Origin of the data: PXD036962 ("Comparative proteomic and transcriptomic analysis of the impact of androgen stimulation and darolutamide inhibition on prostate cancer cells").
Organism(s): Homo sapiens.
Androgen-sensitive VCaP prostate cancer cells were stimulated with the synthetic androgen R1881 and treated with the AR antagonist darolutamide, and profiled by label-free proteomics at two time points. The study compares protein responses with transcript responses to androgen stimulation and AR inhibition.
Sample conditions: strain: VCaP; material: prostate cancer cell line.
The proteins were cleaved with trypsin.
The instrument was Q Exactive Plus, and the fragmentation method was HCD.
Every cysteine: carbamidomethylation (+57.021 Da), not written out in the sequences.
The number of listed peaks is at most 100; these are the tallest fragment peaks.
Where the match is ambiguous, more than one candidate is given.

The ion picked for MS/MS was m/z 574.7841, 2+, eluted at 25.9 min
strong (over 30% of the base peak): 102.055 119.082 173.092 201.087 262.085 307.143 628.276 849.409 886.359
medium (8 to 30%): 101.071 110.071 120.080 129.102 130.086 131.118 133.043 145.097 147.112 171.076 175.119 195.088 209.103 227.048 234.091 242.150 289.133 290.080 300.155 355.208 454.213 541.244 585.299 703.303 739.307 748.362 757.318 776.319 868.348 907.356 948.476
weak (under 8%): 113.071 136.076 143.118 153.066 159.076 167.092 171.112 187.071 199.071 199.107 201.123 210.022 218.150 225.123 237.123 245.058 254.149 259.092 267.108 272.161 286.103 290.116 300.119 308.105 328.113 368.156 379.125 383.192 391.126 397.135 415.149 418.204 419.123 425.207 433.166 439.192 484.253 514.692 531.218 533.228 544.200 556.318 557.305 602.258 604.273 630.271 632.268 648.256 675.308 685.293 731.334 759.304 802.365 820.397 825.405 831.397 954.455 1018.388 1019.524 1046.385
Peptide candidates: none found
Precursor neutral mass: 1147.554 Da